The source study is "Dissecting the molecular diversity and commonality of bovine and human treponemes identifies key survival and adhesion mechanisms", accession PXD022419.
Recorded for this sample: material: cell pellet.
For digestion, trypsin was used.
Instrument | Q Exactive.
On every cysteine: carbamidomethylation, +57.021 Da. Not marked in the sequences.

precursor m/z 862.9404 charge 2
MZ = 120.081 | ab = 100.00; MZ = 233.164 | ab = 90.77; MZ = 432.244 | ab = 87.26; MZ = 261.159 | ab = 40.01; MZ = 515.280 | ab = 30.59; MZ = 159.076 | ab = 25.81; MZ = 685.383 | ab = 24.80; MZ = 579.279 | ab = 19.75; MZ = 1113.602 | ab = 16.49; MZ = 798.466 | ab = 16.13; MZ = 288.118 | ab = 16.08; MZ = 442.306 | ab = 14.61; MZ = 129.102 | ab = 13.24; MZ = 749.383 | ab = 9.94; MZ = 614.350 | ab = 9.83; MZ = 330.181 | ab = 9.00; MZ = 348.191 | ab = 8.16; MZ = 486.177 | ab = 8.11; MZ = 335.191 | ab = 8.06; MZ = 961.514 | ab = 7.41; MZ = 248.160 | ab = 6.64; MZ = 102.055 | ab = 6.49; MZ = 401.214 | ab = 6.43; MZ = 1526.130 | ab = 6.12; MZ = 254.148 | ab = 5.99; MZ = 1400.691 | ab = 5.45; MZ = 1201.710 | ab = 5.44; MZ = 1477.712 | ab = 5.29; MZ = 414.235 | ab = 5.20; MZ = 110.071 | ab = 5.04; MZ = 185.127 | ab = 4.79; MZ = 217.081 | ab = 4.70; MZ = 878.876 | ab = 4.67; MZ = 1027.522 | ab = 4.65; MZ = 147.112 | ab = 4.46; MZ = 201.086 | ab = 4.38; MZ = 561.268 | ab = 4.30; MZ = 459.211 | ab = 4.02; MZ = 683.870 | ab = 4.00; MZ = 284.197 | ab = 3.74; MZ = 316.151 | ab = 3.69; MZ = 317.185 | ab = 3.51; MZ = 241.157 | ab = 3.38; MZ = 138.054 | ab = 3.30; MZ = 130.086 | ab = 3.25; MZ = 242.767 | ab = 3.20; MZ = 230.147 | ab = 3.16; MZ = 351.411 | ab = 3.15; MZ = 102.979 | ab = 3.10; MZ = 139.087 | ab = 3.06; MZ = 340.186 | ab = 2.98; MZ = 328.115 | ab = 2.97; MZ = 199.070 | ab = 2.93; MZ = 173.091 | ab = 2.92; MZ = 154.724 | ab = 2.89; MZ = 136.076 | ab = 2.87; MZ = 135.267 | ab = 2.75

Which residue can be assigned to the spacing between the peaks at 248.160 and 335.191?
Gap 87.031: serine (S), residue mass 87.032.

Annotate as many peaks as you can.
| m/z | ion |
|---|---|
| 102.055 | Imm-E |
| 120.081 | Imm-F |
| 129.102 | y1-18 |
| 130.086 | y1-17 |
| 147.112 | y1 |
| 159.076 | SA internal |
| 173.091 | AE-28 internal |
| 185.127 | LA internal |
| 199.070 | ES-18 internal |
| 201.086 | AE internal |
| 217.081 | ES internal |
| 230.147 | y2-18 |
| 233.164 | a2 |
| 248.160 | y2 |
| 261.159 | b2 |
| 284.197 | VLA internal |
| 288.118 | SAE internal |
| 316.151 | SEV internal |
| 330.181 | b3-18 |
| 335.191 | y3 |
| 348.191 | b3 |
| 401.214 | b4-18 |
| 414.235 | y4-18 |
| 432.244 | y4 |
| 515.280 | y5-64 |
| 561.268 | y5-18 |
| 579.279 | y5 |
| 614.350 | y6-64 |
| 685.383 | y7-64 |
| 749.383 | y7 |
| 798.466 | y8-64 |
| 1477.712 | b14 |

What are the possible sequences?
FISAESEVLAVM(ox)PSTK 0.99

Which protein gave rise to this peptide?
Ion-translocating oxidoreductase complex subunit C (rnfC, A0AA87NSQ2, Treponema medium), residues 17 to 32.

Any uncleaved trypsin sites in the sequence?
There are none.

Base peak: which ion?
At m/z 120.081 the ion is Imm-F, which denotes the immonium ion of phenylalanine.

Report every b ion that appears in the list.
b2, b3 and b14.